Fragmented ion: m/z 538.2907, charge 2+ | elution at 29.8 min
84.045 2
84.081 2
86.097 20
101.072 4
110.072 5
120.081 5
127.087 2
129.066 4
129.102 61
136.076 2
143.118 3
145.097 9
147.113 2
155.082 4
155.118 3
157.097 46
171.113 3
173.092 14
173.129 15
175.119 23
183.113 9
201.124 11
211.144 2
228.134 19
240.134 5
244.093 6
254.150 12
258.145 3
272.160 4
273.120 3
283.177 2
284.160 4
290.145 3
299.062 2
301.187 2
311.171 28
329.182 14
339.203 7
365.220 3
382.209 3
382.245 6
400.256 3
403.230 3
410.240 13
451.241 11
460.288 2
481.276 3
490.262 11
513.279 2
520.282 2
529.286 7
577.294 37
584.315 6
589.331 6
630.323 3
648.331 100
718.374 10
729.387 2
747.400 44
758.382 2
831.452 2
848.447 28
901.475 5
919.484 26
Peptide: GVATVASSLDR, probability 0.99
Mods: none | Molecular formula: C44H78N14O17 | Precursor mass error: -0.1 ppm | Bonds covered: 9 of 10 | Protein's organism: Cupriavidus necator | Measured neutral mass: 1074.567 Da | Stretches of unproven order: G1-V2
Ions assigned: {"immonium L/I": 86.097, "a2": 129.102, "int(VA-CO)": 143.118, "int(AT-CO)": 145.097, "int(AT-H2O)": 155.082, "b2": 157.097, "int(VA)": 171.113, "int(AT)": 173.092, "int(TV-CO)": 173.129, "y1": 175.119, "int(TV-H2O)": 183.113, "int(TV)": 201.124, "b3": 228.134, "int(VAS-H2O)": 240.134, "int(VAT-H2O)": 254.150, "int(VAS)": 258.145, "int(VAT)": 272.160, "y2-NH3": 273.120, "y2": 290.145, "a4": 301.187, "b4-H2O": 311.171, "b4": 329.182, "y3": 403.230, "b5-H2O": 410.240, "y9-H2O++": 451.241, "b6-H2O": 481.276, "y4": 490.262, "precursor-H2O++": 529.286, "y5": 577.294, "y6-H2O": 630.323, "y6": 648.331, "y7-H2O": 729.387, "y7": 747.400, "y8": 848.447, "y9": 919.484}

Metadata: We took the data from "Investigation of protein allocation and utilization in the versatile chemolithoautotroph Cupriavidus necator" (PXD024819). Sample: Cupriavidus necator H16. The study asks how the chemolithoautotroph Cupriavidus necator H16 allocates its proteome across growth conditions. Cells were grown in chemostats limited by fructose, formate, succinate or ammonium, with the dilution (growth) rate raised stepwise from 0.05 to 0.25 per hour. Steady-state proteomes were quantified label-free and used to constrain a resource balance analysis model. The sample: strain: H16 (DSM 428); genome: GCA_000009285.2; material: whole cells; setting: chemostat steady state; medium: minimal medium, ammonium limitation (fructose carbon source); dilution rate: 0.20 per hour. Proteins were cut into peptides with trypsin. Spectra from Q Exactive HF, fragmentation method HCD.